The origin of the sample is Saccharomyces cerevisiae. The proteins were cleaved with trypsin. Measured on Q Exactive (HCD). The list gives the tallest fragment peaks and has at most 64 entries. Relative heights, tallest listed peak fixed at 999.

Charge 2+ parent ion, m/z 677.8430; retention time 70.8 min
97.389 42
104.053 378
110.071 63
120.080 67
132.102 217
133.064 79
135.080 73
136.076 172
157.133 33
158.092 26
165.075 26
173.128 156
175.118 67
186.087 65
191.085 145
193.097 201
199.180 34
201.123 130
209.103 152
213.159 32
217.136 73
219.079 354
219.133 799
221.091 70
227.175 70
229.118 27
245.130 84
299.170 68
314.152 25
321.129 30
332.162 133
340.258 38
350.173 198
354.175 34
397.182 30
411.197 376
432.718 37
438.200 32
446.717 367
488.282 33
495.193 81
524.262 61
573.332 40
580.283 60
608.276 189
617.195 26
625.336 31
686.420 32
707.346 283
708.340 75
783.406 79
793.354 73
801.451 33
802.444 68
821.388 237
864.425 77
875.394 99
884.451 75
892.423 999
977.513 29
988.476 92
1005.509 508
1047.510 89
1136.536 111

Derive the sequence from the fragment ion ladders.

Neutral mass 1353.671 Da (precursor m/z 677.8430, 2+).

y series, read from the C-terminus, starting from water plus a proton (19.018):
y1 132.102: +113.084 = L/I
y2 219.133: +87.031 = S
y3 350.173: +131.040 = M
Going from the last y ion to the whole peptide (MH+): 1004.51 = a gap (residues unknown)

b fragments, read from the N-terminus, starting with one proton (1.007):
b2 209.103: +208.096 = a mass that would fit A + H
b(n) 495.193: +286.090 = a gap (residues unknown)
b(n) 608.276: +113.083 = L/I
b(n) 707.346: +99.070 = V
b(n) 821.388: +114.042 = N
b(n) 892.423: +71.035 = A
b(n) 1005.509: +113.086 = L/I
Gap from the last b ion to MH+ - H2O: 331.16 = a gap (residues unknown)

These steps get as far as (208.096 Da)(286.090 Da)LVNALMSL, leaving the gaps open. L = Leu or Ile.

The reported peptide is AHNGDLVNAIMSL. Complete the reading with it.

Gap 208.096 -> AH (208.096)
Gap 286.090 -> NGD (286.091)
The peptide's calculated mass is 1353.671 Da.

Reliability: 99%
Peaks accounted for:
ion	m/z
b9	892.423
y2	219.133
b10	1005.509
immonium M	104.053
b8^2+	411.197
b9^2+	446.717
internal MS	219.079
b7	707.346
b8	821.388
y1	132.102
y3	350.173
b6	608.276
b2	209.103
internal MS-CO	191.085
y3-H2O	332.162
y2-H2O	201.123
b9-NH3	875.394
b10-NH3	988.476
internal IM	245.130
b5	495.193
a9	864.425
internal IM-CO	217.136
internal NAI	299.170
internal NA	186.087
immonium H	110.071
a6	580.283
b7^2+	354.175
b9-NH3^2+	438.200
internal LV	213.159
a10	977.513
internal DL	229.118
internal NA-CO	158.092